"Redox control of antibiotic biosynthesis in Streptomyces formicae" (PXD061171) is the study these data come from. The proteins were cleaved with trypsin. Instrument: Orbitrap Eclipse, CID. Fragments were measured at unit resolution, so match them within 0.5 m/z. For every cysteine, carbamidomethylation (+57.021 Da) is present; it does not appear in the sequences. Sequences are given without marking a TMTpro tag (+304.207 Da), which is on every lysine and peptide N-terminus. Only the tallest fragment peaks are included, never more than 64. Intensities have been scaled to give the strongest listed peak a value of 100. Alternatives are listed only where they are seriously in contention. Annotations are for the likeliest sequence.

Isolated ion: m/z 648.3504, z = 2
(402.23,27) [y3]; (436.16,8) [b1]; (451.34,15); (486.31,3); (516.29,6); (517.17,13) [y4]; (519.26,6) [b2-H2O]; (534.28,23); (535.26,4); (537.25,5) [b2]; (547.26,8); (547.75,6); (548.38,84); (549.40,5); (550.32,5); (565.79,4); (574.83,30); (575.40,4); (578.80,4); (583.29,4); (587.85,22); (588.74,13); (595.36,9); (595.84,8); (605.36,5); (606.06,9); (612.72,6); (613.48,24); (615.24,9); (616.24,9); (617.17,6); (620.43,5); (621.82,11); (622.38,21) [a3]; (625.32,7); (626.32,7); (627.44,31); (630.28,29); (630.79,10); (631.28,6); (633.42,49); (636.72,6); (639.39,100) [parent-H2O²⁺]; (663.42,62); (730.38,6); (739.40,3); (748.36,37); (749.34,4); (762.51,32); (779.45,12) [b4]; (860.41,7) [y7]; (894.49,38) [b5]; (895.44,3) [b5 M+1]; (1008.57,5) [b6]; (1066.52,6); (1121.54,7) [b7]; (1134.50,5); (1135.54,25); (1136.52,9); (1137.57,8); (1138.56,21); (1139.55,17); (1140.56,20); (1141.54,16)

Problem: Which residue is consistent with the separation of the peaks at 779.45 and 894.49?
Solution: Gap: 115.04 | Match: aspartate (D) | Residue mass: 115.03

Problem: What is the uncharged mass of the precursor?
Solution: M = (m/z − 1.00728) × 2 = 1294.686 Da.

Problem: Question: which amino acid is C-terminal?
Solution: R, that is, arginine.

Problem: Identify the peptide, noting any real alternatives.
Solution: {"MTIEDNLR": "confident"}

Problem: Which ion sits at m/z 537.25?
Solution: At m/z 537.25 the ion is b2, which denotes the first 2 residues (MT), charge 1+.

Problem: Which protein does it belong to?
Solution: Branched-chain amino acid transport ATP-binding protein LivF (KY5_1968, A0A291Q651), residues 94 to 101.